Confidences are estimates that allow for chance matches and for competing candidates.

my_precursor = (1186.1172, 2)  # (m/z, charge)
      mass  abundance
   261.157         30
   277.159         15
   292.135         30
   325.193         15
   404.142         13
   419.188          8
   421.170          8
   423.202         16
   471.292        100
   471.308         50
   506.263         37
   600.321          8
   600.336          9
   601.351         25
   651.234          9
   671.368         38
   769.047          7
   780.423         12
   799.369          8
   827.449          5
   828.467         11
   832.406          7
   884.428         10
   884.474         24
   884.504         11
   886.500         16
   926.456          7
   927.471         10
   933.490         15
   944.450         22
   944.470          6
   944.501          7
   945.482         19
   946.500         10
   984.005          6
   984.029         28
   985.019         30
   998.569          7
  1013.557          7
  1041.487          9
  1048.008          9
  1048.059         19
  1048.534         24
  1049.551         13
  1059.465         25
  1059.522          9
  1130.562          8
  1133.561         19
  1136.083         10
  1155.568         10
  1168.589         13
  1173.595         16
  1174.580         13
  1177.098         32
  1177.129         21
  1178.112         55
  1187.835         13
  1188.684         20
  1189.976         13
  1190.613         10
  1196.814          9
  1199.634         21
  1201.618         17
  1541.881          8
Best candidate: LYQTPNNIDIW[+15.9949]IGGVAEPLNK - 45%
Observed mass: 2370.220 Da
Annotated peaks: 261.16 y2; 277.16 b2; 471.29 y4; 506.26 b4; 600.32 y11^2+; 600.34 y5; 671.37 y6; 827.45 y8; 884.47 y9; 926.46 b8-18; 927.47 b8-17; 933.49 y17^2+; 944.47 b8; 984.01 y18^2+; 1041.49 b9-18; 1048.06 y19^2+; 1059.52 b9; 1155.57 b10-17; 1177.10 p-18^2+; 1199.63 y11

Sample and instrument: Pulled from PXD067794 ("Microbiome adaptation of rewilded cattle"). Sample: Bos taurus. The sample: material: feces; setting: rewilded free-ranging herd, forest and coastal foraging; extract: microbial cell protein, in-gel tryptic digest. The protein sample was treated with trypsin for digestion. Data were collected on timsTOF Pro.